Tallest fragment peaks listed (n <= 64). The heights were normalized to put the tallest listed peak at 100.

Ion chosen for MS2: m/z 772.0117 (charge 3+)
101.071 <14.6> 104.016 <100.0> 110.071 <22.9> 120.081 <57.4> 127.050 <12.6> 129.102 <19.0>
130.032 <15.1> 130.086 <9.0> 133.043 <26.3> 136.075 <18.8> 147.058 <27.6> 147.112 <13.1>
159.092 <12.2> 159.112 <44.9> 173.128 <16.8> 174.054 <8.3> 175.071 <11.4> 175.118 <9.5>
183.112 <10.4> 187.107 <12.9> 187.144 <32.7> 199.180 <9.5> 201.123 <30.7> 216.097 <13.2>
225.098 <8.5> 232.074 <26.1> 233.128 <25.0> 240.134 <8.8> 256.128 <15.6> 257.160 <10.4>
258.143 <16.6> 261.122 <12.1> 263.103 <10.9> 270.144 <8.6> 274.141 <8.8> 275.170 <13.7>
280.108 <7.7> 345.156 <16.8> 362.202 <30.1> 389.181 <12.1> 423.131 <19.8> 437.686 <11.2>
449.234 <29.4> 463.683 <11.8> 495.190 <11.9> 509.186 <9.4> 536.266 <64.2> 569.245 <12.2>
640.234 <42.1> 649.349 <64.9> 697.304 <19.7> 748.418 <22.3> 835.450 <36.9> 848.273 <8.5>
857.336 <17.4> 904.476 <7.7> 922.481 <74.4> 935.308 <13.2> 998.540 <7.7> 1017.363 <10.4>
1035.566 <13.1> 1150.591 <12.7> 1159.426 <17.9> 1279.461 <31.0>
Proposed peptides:
#1 C[Propionamide]GLSHQC[Carbamidomethyl]C[Carbamidomethyl]FDISSVLSSSQK [75%]
#2 none of these [25%]
Precursor neutral mass: 2313.013 Da
Peak labels:
101.071 <14.6>[imm(Q)] 104.016 <100.0>[n/a] 110.071 <22.9>[imm(H)] 120.081 <57.4>[imm(F)] 127.050 <12.6>[n/a] 129.102 <19.0>[y1-18]
130.032 <15.1>[n/a] 130.086 <9.0>[y1-17] 133.043 <26.3>[imm(C(cam))] 136.075 <18.8>[n/a] 147.058 <27.6>[a1] 147.112 <13.1>[y1]
159.092 <12.2>[n/a] 159.112 <44.9>[SV-28 internal] 173.128 <16.8>[LS-28 internal] 174.054 <8.3>[n/a] 175.071 <11.4>[SS internal] 175.118 <9.5>[n/a]
183.112 <10.4>[LS-18 internal] 187.107 <12.9>[SV internal] 187.144 <32.7>[n/a] 199.180 <9.5>[n/a] 201.123 <30.7>[LS internal] 216.097 <13.2>[SQ internal]
225.098 <8.5>[SH internal] 232.074 <26.1>[b2] 233.128 <25.0>[n/a] 240.134 <8.8>[n/a] 256.128 <15.6>[SSV-18 internal] 257.160 <10.4>[y2-18]
258.143 <16.6>[y2-17] 261.122 <12.1>[n/a] 263.103 <10.9>[FD internal] 270.144 <8.6>[n/a] 274.141 <8.8>[SSV internal] 275.170 <13.7>[y2]
280.108 <7.7>[n/a] 345.156 <16.8>[b3] 362.202 <30.1>[y3] 389.181 <12.1>[n/a] 423.131 <19.8>[C[Carbamidomethyl]FD internal] 437.686 <11.2>[n/a]
449.234 <29.4>[y4] 463.683 <11.8>[n/a] 495.190 <11.9>[n/a] 509.186 <9.4>[b8^2] 536.266 <64.2>[y5] 569.245 <12.2>[b5]
640.234 <42.1>[b10^2] 649.349 <64.9>[y6] 697.304 <19.7>[b6] 748.418 <22.3>[y7] 835.450 <36.9>[y8] 848.273 <8.5>[n/a]
857.336 <17.4>[b7] 904.476 <7.7>[y9-18] 922.481 <74.4>[y9] 935.308 <13.2>[n/a] 998.540 <7.7>[n/a] 1017.363 <10.4>[b8]
1035.566 <13.1>[y10] 1150.591 <12.7>[y11] 1159.426 <17.9>[n/a] 1279.461 <31.0>[b10]

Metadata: Organism of origin: Mus musculus. The digesting enzyme was trypsin. Spectra were acquired by HCD fragmentation; the instrument was Q Exactive HF.